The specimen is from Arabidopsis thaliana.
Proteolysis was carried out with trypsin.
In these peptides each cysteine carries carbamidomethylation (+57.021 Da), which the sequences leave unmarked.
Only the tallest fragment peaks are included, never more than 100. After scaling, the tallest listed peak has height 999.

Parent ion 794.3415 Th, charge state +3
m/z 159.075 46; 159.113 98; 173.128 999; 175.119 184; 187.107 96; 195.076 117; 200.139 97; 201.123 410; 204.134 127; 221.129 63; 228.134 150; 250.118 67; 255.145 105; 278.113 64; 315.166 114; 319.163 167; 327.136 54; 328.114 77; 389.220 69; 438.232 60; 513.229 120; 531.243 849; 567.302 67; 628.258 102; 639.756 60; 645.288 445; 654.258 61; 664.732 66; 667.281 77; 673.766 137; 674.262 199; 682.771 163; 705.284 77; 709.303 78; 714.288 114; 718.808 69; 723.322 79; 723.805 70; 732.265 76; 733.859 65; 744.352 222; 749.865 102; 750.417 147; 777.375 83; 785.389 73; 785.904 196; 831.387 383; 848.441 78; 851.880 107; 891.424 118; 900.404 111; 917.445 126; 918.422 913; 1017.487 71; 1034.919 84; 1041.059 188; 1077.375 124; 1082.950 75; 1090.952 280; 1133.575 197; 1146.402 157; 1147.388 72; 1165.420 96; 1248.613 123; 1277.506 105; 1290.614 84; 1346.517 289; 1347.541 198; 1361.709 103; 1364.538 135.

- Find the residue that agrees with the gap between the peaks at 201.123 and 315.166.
  The interval measures 114.043 and matches asparagine (N), residue mass 114.043.

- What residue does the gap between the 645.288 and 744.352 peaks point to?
  Between the peaks lies a gap of 99.064, matching valine (V), for which the residue mass is 99.068.

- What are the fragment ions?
  204.134 y2, 319.163 y3, 531.243 y5, 645.288 y6, 744.352 y7, 831.387 y8, 918.422 y9, 1017.487 y10, 1090.952 y20^2+, 201.123 b2, 315.166 b3, 1277.506 b11, 1364.538 b12, 682.771 b12^2+, 187.107 y2-NH3, 513.229 y5-H2O, 628.258 y6-NH3, 900.404 y9-H2O, 1346.517 b12-H2O, 673.766 b12-H2O^2+, 674.262 b12-NH3^2+, 173.128 a2, 250.118 NY-CO internal, 278.113 NY internal, 328.114 PDN[Deamidated] internal

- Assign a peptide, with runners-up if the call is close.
  TVNYDSHDETDSVSSVNPDN[Deamidated]GK [very strong]

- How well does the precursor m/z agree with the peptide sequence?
  A theoretical m/z of 794.3386 puts the error at +3.7 ppm.

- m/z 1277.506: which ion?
  You are looking at b11 at m/z 1277.506, which corresponds to the first 11 residues (TVNYDSHDETD), charge 1+.

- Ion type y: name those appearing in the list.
  y2, y3, y5, y6, y7, y8, y9, y10 and y20.